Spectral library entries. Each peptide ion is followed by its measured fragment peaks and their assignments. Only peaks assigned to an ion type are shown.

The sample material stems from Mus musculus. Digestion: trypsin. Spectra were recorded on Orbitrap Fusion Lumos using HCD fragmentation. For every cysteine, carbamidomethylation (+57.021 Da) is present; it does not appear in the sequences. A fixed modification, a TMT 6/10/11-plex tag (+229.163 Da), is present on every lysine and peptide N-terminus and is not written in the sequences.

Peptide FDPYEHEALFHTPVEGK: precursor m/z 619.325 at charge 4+
120.0809 7 immonium F
136.0758 11 immonium Y
169.1337 26 internal PV-CO
197.1286 9 internal PV
221.1035 5 internal HT-H2O
230.1703 17 intact tag
239.1140 8 internal HT
249.0983 4 internal EH-H2O
267.1091 10 internal EH
285.1349 5 internal FH
338.1463 4 internal HEA
376.2762 10 y1
377.2391 7 b1
379.7345 8 y5(2+)
433.2976 45 y2
451.2303 3 internal HEAL
489.7829 10 y7-H2O(2+)
492.2661 100 b2
509.7458 20 b6(2+)
527.2253 4 internal PYEH
544.3296 9 y3-H2O
562.3401 83 y3
574.2669 45 b7(2+)
589.3187 17 b3
609.7855 65 b8(2+)
655.3776 5 y10-H2O(2+)
655.8784 5 y10-H2O(2+) iso1
656.2678 5 internal PYEHE
661.4083 34 y4
666.3273 23 b9(2+)
666.8288 27 b9(2+) iso1
719.8989 4 y11-H2O(2+)
720.3997 5 y11-H2O(2+) iso1
724.3867 8 a4
727.3044 7 internal PYEHEA
739.8611 5 b10(2+)
740.3630 7 b10(2+) iso1
752.3818 18 b4
758.4609 67 y5
853.4304 11 a5
859.5086 6 y6
881.4236 50 b5
978.5559 5 y7-H2O
1018.4825 4 b6
1147.5247 4 b7
1148.5270 4 b7 iso1
1218.5620 4 b8
1219.5652 5 b8 iso1
1331.6458 5 b9
Match confidence: 99%

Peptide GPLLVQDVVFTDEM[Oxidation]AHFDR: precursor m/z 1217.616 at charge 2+
175.1190 37 y1
183.1491 6 internal PL-CO
211.1441 8 internal PL
230.1702 50 intact tag
259.1970 11 a1
285.1347 7 internal HF
287.1918 35 b1
324.2284 9 internal PLL
343.1613 6 internal VQD
384.2448 11 b2
437.2145 5 y3
469.3341 60 a3
497.3290 79 b3
557.2468 9 y4-NH3
574.2739 12 y4
582.4181 43 a4
610.4130 100 b4
645.3107 18 y5
681.4864 12 a5
709.4814 50 b5
728.3479 22 y6-CH4SO
837.5403 16 b6
857.3903 54 y7-CH4SO
921.3896 6 y7
952.5663 76 b7
972.4183 7 y8-CH4SO
1023.6392 5 a8
1024.6432 6 a8 iso1
1051.6346 27 b8
1052.6378 27 b8 iso1
1073.4640 9 y9-CH4SO
1122.7064 5 a9
1150.7036 24 b9
1220.5330 20 y10-CH4SO
1297.7715 10 b10
1319.6008 13 y11-CH4SO
1320.6036 17 y11-CH4SO iso1
1418.6697 30 y12-CH4SO
1419.6721 40 y12-CH4SO iso1
1513.8445 10 b12
1533.6951 9 y13-CH4SO
1661.7551 12 y14-CH4SO
1760.8217 11 y15-CH4SO
Match confidence: 99%

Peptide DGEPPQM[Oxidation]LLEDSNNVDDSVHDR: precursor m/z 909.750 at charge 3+
175.1187 24 y1
226.1182 7 internal PQ
230.1701 12 intact tag
323.1712 18 internal PPQ
345.1964 4 b1
402.2185 8 b2
427.2015 4 y3
470.2060 6 internal PPQM[Oxidation]
503.2668 15 a3
513.2509 6 b3-H2O
531.2614 100 b3
613.3052 26 y5
628.3143 31 b4
728.3324 17 y6
825.4301 5 a6
843.3587 19 y7
853.4250 29 b6
936.4636 9 b7-CH4SO
942.4263 6 y8
1000.4606 13 b7
1049.5500 4 b8-CH4SO
1056.4730 10 y9
1113.5433 4 b8
1170.5193 7 y10
1240.5276 5 y11-NH3
1257.5430 10 y11
1258.5480 12 y11 iso1
1372.5737 14 y12
1501.6179 8 y13
1502.6215 15 y13 iso1
Match confidence: 99%

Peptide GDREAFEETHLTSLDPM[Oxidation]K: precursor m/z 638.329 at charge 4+
197.1284 6 internal LT-H2O
215.1389 14 internal LT
230.1699 21 intact tag
241.0815 5 internal EE-H2O
259.0927 5 internal EE
278.6865 18 y3-CH4SO(2+)
310.6855 37 y3(2+)
376.2757 60 y1
402.2185 8 b2
459.3129 36 y2-CH4SO
467.8918 26 b10(3+)
517.7578 9 b7(2+)
523.3113 13 y2
556.3657 100 y3-CH4SO
568.2818 19 b13(3+)
582.2803 39 b8(2+)
620.3640 53 y3
623.7990 30 b9-H2O(2+)
624.3001 32 b9-H2O(2+) iso1
632.8044 73 b9(2+)
670.3348 7 b4-NH3
671.3934 14 y4-CH4SO
692.3280 11 b10-H2O(2+)
701.3337 53 b10(2+)
735.3920 9 y4
757.8789 5 b11(2+)
758.3785 7 b11(2+) iso1
799.3957 6 b12-H2O(2+)
871.5091 6 y6-CH4SO
972.5571 6 y7-CH4SO
1034.5099 6 b7
1135.5583 5 a8
1163.5535 7 b8
1236.6068 9 a9
1246.5905 16 b9-H2O
1264.6016 20 b9
Match confidence: 99%

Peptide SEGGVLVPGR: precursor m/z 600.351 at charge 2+
155.0816 4 internal PG
158.0924 4 y1-NH3
175.1190 25 y1
215.1140 4 y2-NH3
230.1703 33 intact tag
289.2076 4 a1
312.1669 38 y3-NH3
317.2025 11 b1
327.2031 2 internal GGVL
329.1935 37 y3
411.2353 3 y4-NH3
418.2500 7 a2
428.2618 7 y4
446.2452 13 b2
503.2667 5 b3
541.3464 5 y5
560.2882 22 b4
591.3463 11 precursor-H2O(2+)
631.3617 22 a5
640.4143 3 y6
659.3564 79 b5
697.4362 6 y7
744.4456 10 a6
754.4570 32 y8
772.4403 100 b6
843.5140 8 a7
865.4866 2 y9-H2O
871.5086 51 b7
883.4991 15 y9
Match confidence: 99%